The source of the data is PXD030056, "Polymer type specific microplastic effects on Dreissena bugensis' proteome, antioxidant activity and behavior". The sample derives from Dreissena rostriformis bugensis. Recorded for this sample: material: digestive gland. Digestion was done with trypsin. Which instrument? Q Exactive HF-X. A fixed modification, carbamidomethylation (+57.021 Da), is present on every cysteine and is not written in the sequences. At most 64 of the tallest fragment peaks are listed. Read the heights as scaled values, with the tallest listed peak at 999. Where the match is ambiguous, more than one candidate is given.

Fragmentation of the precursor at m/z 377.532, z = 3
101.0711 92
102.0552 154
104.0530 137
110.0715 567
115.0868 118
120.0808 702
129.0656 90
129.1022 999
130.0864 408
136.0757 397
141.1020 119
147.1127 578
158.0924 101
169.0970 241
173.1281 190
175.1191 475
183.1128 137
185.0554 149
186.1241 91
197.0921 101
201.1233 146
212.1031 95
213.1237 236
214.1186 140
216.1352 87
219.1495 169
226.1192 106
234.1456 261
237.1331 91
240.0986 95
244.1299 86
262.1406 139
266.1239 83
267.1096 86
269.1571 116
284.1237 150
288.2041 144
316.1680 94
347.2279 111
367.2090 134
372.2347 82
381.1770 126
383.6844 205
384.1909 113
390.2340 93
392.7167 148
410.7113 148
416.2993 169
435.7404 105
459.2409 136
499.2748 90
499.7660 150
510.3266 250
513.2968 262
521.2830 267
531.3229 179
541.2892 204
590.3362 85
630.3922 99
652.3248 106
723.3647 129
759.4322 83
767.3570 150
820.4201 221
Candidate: VNPPADFKDK
Confidence: 99%
Close rivals: none
Matched intensity: 37%
Cleavages seen: 8 of 9
Source protein: Chloride intracellular channel (DPMN_043868, A0A9D4D3I0)
Precursor neutral mass: 1129.574 Da
Specificity: one end was not made by the enzyme
Stretches of unproven order: V1-N2
Peak assignments:
129.1022	y1-H2O
120.0808	immonium F
147.1127	y1
130.0864	y1-NH3
820.4201	y7
284.1237	internal PAD
410.7113	y7^2
214.1186	b2
262.1406	y2
459.2409	y8^2
723.3647	y6
381.1770	internal PPAD
269.1571	y4^2
652.3248	y5
197.0921	b2-NH3
390.2340	y3
186.1241	a2
244.1299	y2-H2O